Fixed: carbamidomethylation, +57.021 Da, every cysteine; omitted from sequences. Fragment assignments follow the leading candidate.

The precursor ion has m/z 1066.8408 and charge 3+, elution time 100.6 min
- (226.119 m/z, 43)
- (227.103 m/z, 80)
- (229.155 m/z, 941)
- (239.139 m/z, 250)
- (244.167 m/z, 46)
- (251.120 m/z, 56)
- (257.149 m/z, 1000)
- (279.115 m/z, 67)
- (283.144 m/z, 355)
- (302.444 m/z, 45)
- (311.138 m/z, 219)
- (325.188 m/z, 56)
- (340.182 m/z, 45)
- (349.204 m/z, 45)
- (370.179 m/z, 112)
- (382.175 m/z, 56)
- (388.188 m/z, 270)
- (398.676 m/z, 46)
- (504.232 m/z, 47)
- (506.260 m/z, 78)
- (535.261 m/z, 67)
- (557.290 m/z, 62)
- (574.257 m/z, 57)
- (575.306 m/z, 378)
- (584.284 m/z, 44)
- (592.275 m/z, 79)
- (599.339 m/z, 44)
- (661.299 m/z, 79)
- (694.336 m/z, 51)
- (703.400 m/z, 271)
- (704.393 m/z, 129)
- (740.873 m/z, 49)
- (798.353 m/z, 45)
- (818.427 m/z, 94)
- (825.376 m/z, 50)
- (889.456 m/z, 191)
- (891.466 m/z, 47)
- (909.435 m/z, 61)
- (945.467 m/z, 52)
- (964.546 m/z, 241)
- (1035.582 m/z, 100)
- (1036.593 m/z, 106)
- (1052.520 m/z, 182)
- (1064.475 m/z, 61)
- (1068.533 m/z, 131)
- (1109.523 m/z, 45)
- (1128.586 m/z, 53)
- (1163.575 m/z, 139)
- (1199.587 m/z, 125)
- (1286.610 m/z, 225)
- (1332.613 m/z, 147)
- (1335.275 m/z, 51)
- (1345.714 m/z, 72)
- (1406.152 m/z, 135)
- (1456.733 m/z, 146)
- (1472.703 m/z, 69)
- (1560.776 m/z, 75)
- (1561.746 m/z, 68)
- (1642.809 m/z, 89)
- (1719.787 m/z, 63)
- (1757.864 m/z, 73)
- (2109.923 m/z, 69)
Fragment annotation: 349.204 y3, 575.306 y5, 703.400 y6, 818.427 y7, 889.456 y8, 1052.520 y9, 1199.587 y10, 1286.610 y11, 1456.733 y13, 1642.809 y14, 1332.613 y23++, 1406.152 y24++, 257.149 b2, 388.188 b3, 535.261 b4, 592.275 b5, 557.290 y5-H2O, 239.139 b2-H2O, 370.179 b3-H2O, 661.299 b6-H2O, 229.155 a2, 227.103 internal-PE, 251.120 internal-MF-CO, 279.115 internal-MF, 283.144 internal-FY-CO, 311.138 internal-FY, 382.175 internal-FYA
Possible sequences: {"(ac)-TLMFGSYLDDEKNWGLSFYADKPETTK": "good"}
Mods: acetylation on the N-terminus
Chemical formula: C146H212N32O47S
Monoisotopic mass: 3197.4903 Da
Mass error: +3.2 ppm
Explained intensity: 70%
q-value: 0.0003
Source protein: Alpha-1-acid glycoprotein 2 (ORM2, P19652)
Position in protein: 127-153
Protein's organism: Homo sapiens
Precursor neutral mass: 3197.501 Da

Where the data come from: The sample derives from Homo sapiens. The sample: material: wound fluid; clinical group: fingertip amputation wound; treatment: silicone finger cap. The digesting enzyme was trypsin. Note that the instrument was Q Exactive HF.